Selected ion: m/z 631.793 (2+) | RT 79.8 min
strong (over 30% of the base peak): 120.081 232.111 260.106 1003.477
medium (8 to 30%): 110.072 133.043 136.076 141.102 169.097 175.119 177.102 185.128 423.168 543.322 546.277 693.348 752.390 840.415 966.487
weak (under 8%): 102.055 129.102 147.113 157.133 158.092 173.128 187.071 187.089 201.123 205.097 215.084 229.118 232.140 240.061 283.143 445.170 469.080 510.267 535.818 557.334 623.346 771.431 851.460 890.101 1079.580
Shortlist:
#1 C[+57.0215]VYFFWQGR - 0.99
Chemical formula: C61H79N15O13S; Theoretical neutral mass: 1261.5702 Da; Explained intensity: 65%; Bond coverage: 6 of 8; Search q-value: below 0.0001; Protein match: Supervillin (Svil, Q8K4L3); Residues: 1767-1775; Organism: Mus musculus; Residues the ladder does not order: C1-V2, W6-Q7
Peak assignments: 175.12 = y1, 232.14 = y2, 546.28 = y4, 693.35 = y5, 840.42 = y6, 1003.48 = y7, 260.11 = b2, 423.17 = b3, 158.09 = y1-NH3, 133.04 = a1, 232.11 = a2, 120.08 = imm(F), 136.08 = imm(Y)

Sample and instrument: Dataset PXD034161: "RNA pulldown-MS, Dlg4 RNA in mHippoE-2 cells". The sample was sourced from Mus musculus. The study seeks RNA-binding proteins that prefer m6A-modified RNA, using a biotinylated RNA bait from a known m6A site in the Dlg4 (PSD-95) mRNA 3'-UTR. Lysates of a mouse hippocampal cell line were pulled down with m6A-RNA, unmodified A-RNA or no RNA, and the eluates were compared by proteomics. Recorded for this sample: strain: mHippoE-2; material: hippocampal cell line lysate; extract: RNA pulldown, streptavidin-agarose, biotin elution. The protease here was trypsin. The spectra were recorded on Q Exactive HF.